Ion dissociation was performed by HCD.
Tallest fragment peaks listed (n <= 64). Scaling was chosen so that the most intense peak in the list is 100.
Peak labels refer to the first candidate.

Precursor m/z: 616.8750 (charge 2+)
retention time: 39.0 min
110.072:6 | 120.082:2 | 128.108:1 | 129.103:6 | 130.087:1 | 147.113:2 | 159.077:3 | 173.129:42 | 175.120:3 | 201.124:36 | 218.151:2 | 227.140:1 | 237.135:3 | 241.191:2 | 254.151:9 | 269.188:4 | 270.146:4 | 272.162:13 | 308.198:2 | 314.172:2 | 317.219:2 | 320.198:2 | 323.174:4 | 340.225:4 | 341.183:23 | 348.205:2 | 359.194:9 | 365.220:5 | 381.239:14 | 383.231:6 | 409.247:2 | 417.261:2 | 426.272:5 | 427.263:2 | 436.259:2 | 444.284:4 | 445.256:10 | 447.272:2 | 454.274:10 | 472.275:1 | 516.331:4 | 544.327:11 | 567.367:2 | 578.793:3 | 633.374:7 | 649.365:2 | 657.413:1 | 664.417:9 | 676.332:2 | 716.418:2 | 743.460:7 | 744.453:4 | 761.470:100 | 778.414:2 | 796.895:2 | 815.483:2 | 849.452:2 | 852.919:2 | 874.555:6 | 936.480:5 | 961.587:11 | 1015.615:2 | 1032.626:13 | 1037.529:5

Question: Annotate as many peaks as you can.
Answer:
110.072,imm H
129.103,y1-H2O
130.087,y1-NH3
147.113,y1
159.077,AS internal
173.129,a2
201.124,b2
218.151,y2
237.135,HV internal
254.151,b3-H2O
272.162,b3
308.198,LPP internal
317.219,y3
341.183,b4-H2O
348.205,PLH internal
359.194,b4
381.239,y7++
444.284,a5
445.256,PPLH internal
447.272,PLHV internal
454.274,y4
472.275,b5
544.327,PPLHV internal
567.367,y5
664.417,y6
761.470,y7
874.555,y8
961.587,y9
1032.626,y10

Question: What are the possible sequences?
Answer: SLASLPPLHVAK (0.99)
Likely co-fragmented peptide: KEGVDFHTSAEFEVVR (3+), giving y1 175.120, b6 676.332, y6 778.414, y7 849.452, y8 936.480, y9 1037.529